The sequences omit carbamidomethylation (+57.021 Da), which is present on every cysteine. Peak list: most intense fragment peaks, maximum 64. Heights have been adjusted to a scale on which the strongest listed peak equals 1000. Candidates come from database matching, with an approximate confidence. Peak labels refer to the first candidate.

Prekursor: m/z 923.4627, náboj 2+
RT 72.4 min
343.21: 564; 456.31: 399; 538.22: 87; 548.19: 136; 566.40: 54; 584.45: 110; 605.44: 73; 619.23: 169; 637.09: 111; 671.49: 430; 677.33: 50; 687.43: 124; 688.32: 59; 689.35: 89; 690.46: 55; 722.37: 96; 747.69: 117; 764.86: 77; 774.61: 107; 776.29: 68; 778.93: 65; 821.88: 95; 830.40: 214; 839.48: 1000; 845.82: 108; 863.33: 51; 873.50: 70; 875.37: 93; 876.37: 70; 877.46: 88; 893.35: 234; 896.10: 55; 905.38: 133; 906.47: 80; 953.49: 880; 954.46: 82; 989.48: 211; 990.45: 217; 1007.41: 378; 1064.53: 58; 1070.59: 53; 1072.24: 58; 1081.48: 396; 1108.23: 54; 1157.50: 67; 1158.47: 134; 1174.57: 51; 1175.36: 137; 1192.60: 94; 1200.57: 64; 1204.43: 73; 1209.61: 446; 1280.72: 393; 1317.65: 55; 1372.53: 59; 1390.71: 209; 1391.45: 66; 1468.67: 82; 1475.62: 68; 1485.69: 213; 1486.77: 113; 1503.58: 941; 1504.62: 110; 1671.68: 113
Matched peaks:
y3 343.21
y4 456.31
a5 538.22
b5-H2O 548.19
y5 584.45
y11²⁺ 605.44
b6-H2O 619.23
b6 637.09
y6 671.49
y13²⁺ 722.37
y15²⁺ 830.40
y8 839.48
b8-H2O 875.37
b8 893.35
y9 953.49
y9 M+1 954.46
b9-H2O 989.48
b9-NH3 990.45
b9 1007.41
y10-NH3 1064.53
y10 1081.48
b11-H2O 1157.50
b11-NH3 1158.47
b11 1175.36
y11-NH3 1192.60
y11 1209.61
y12 1280.72
b13-H2O 1372.53
b13 1390.71
a14 1475.62
b14-H2O 1485.69
b14-H2O M+1 1486.77
b14 1503.58
b14 M+1 1504.62
b16 1671.68
Call: SVTDYAQQNPASQLPAR (confidence 0.99)
Elemental formula: C78H124N24O28; Intensity explained: 81%; Species: Canis lupus; Observed mass: 1844.911 Da; Order taken from the database: S1-V2, T3-D4, P10-A11, P15-A16

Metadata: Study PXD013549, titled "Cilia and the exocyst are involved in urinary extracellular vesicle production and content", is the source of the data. Origin (species): Canis lupus familiaris. Recorded for this sample: strain: MDCK; material: extracellular vesicles from conditioned medium; medium: MEM with 5% exosome-depleted FBS; extract: ultracentrifugation pellet, tryptic digest. Digested with trypsin. What were the spectra measured on? LTQ Orbitrap Elite. Expect fragment mass errors of up to 0.5 m/z.